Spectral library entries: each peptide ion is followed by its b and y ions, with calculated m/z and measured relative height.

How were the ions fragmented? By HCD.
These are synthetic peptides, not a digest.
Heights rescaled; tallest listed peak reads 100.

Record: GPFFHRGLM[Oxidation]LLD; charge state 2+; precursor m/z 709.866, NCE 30
[530.26, 100] <b9++>
[586.81, 84] <b10++>
[643.35, 37] <b11++>
[302.15, 19] <b3+>
[970.51, 19] <y8+>
[155.08, 15] <b2+>
[247.13, 14] <y2+>
[456.75, 13] <b8++>
[912.48, 11] <b8+>
[1117.58, 9] <y9+>
[833.45, 8] <y7+>
[586.28, 7] <b5+>
[1059.52, 7] <b9+>
[742.38, 6] <b6+>
[1172.60, 5] <b10+>
[1264.65, 5] <y10+>
[449.22, 3] <b4+>
[559.29, 3] <y9++>
[681.36, 3] <y11++>
[507.25, 2] <y4+>

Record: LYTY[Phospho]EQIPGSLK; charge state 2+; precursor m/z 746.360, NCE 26
[501.30, 100] <y5+>
[608.29, 36] <y10++>
[1215.57, 34] <y10+>
[689.82, 18] <y11++>
[277.15, 16] <b2+>
[1114.52, 14] <y9+>
[991.42, 13] <b7+>
[614.39, 12] <y6+>
[871.49, 12] <y8+>
[878.33, 12] <b6+>
[742.45, 7] <y7+>
[378.20, 6] <b3+>
[404.25, 4] <y4+>
[147.11, 3] <y1+>
[260.20, 3] <y2+>
[750.27, 3] <b5+>
[347.23, 2] <y3+>
[621.23, 2] <b4+>
[1378.63, 2] <y11+>

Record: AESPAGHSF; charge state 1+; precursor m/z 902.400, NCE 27
[650.29, 100] <b7+>
[615.29, 95] <y6+>
[702.32, 80] <y7+>
[737.32, 51] <b8+>
[390.18, 46] <y3+>
[447.20, 26] <y4+>

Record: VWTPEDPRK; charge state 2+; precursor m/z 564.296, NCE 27
[741.39, 100] <y6+>
[400.27, 89] <y3+>
[842.44, 69] <y7+>
[286.15, 68] <b2+>
[421.72, 49] <y7++>
[387.20, 32] <b3+>
[371.20, 24] <y6++>
[514.76, 11] <y8++>
[613.30, 3] <b5+>
[644.34, 3] <y5+>
[728.33, 3] <b6+>
[147.11, 2] <y1+>
[1028.52, 2] <y8+>

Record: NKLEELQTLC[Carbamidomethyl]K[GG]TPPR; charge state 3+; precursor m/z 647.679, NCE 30
[369.22, 100] <y3+>
[872.44, 69] <y6+>
[470.27, 43] <y4+>
[712.41, 30] <y5+>
[1086.57, 23] <y8+>
[175.12, 21] <y1+>
[985.52, 21] <y7+>
[243.15, 19] <b2+>
[436.72, 19] <y6++>
[727.40, 19] <b6+>
[614.31, 17] <b5+>
[356.23, 14] <b3+>
[855.46, 13] <b7+>
[485.27, 12] <b4+>
[956.50, 11] <b8+>
[849.95, 10] <y13++>
[272.17, 9] <y2+>
[478.76, 9] <b8++>
[493.27, 9] <y7++>
[793.40, 9] <y12++>
[736.38, 7] <b11++>
[1069.59, 7] <b9+>
[1214.63, 6] <y9+>
[428.23, 5] <b7++>
[543.79, 5] <y8++>
[615.31, 5] <b10++>
[664.36, 5] <y10++>
[356.71, 3] <y5++>
[786.91, 3] <b12++>
[185.12, 2] <y3++>
[364.20, 2] <b6++>
[607.82, 2] <y9++>
[728.88, 2] <y11++>
[913.99, 2] <y14++>
[1229.62, 2] <b10+>

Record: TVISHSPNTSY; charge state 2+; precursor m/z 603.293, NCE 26
[1005.46, 100] <y9+>
[269.11, 96] <y2+>
[201.12, 87] <b2+>
[182.08, 76] <y1+>
[937.47, 56] <b9+>
[836.43, 39] <b8+>
[1024.51, 31] <b10+>
[625.33, 30] <b6+>
[892.38, 24] <y8+>
[469.24, 23] <b9++>
[581.26, 15] <y5+>
[370.16, 11] <y3+>
[503.24, 9] <y9++>
[512.76, 9] <b10++>
[418.72, 8] <b8++>
[668.29, 8] <y6+>
[538.30, 7] <b5+>
[314.21, 6] <b3+>
[805.35, 6] <y7+>
[722.38, 3] <b7+>

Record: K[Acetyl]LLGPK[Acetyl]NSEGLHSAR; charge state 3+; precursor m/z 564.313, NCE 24
[704.37, 100] <y13++>
[647.83, 74] <y12++>
[619.32, 27] <y11++>
[284.20, 25] <b2+>
[397.28, 15] <b3+>
[760.91, 9] <y14++>
[470.25, 6] <y4+>
[640.35, 4] <y6+>
[856.43, 3] <y8+>
[970.47, 3] <y9+>
[320.68, 2] <y6++>
[333.19, 2] <y3+>
[454.30, 2] <b4+>
[769.40, 2] <y7+>
[235.63, 1] <y4++>
[428.72, 1] <y8++>
[461.77, 1] <b8++>
[485.74, 1] <y9++>
[570.79, 1] <y10++>
[679.88, 1] <b12++>

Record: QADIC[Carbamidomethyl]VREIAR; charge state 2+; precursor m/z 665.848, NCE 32
[508.79, 100] <y8++>
[175.12, 31] <y1+>
[1156.58, 12] <b10+>
[359.24, 10] <y3+>
[566.30, 9] <y9++>
[315.13, 6] <b3+>
[200.10, 5] <b2+>
[488.28, 5] <y4+>
[972.46, 5] <b8+>
[601.82, 4] <y10++>
[246.16, 2] <y2+>
[428.21, 2] <b4+>
[452.25, 2] <y7++>
[1085.54, 1] <b9+>

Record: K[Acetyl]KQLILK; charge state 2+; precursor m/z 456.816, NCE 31
[147.11, 100] <y1+>
[260.20, 73] <y2+>
[653.43, 67] <b5+>
[540.35, 56] <b4+>
[614.42, 34] <y5+>
[299.21, 32] <b2+>
[427.27, 25] <b3+>
[742.52, 25] <y6+>
[766.52, 23] <b6+>
[486.36, 13] <y4+>
[373.28, 12] <y3+>
[270.68, 2] <b4++>
[327.22, 2] <b5++>
[371.76, 2] <y6++>

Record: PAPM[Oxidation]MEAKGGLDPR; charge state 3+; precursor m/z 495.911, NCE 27
[272.17, 100] <y2+>
[607.78, 28] <b12++>
[659.32, 21] <y12++>
[169.10, 13] <b2+>
[614.33, 5] <y6+>
[694.84, 4] <y13++>
[175.12, 3] <y1+>
[673.27, 2] <b6+>
[744.31, 2] <b7+>
[610.79, 1] <y11++>

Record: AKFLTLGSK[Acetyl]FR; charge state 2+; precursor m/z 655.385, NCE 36
[850.48, 100] <y7+>
[1110.63, 82] <y9+>
[963.56, 70] <y8+>
[749.43, 63] <y6+>
[636.35, 62] <y5+>
[200.14, 38] <b2+>
[347.21, 29] <b3+>
[175.12, 16] <y1+>
[579.32, 9] <y4+>
[460.29, 7] <b4+>
[492.29, 6] <y3+>
[322.19, 5] <y2+>
[619.87, 3] <y10++>
[375.22, 2] <y6++>
[561.34, 1] <b5+>

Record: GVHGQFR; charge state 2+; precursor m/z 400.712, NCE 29
[322.67, 100] <y5++>
[507.27, 77] <y4+>
[644.33, 25] <y5+>
[175.12, 14] <y1+>
[294.16, 6] <b3+>
[450.25, 5] <y3+>
[322.19, 3] <y2+>
[157.10, 2] <b2+>
[372.20, 2] <y6++>

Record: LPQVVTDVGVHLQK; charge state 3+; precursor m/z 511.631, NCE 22
[390.74, 100] <y7++>
[661.88, 53] <y12++>
[753.41, 44] <b7+>
[710.40, 39] <y13++>
[548.31, 36] <y10++>
[597.85, 31] <y11++>
[681.40, 22] <y6+>
[211.14, 19] <b2+>
[498.78, 19] <y9++>
[525.31, 17] <y4+>
[341.21, 14] <y6++>
[693.89, 14] <b13++>
[438.27, 11] <b4+>
[573.32, 11] <b11++>
[147.11, 8] <y1+>
[339.20, 8] <b3+>
[537.34, 8] <b5+>
[263.16, 6] <y4++>
[388.26, 6] <y3+>
[448.25, 6] <y8++>
[909.50, 6] <b9+>
[275.17, 3] <y2+>
[629.86, 3] <b12++>
[996.55, 3] <y9+>

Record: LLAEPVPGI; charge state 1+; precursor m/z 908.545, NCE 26
[623.38, 100] <b6+>
[286.18, 77] <y3+>
[482.30, 42] <y5+>
[427.26, 32] <b4+>
[524.31, 14] <b5+>
[298.21, 6] <b3+>
[611.34, 6] <y6+>
[227.18, 4] <b2+>
[777.45, 3] <b8+>
[682.38, 2] <y7+>
[720.43, 2] <b7+>
[385.24, 1] <y4+>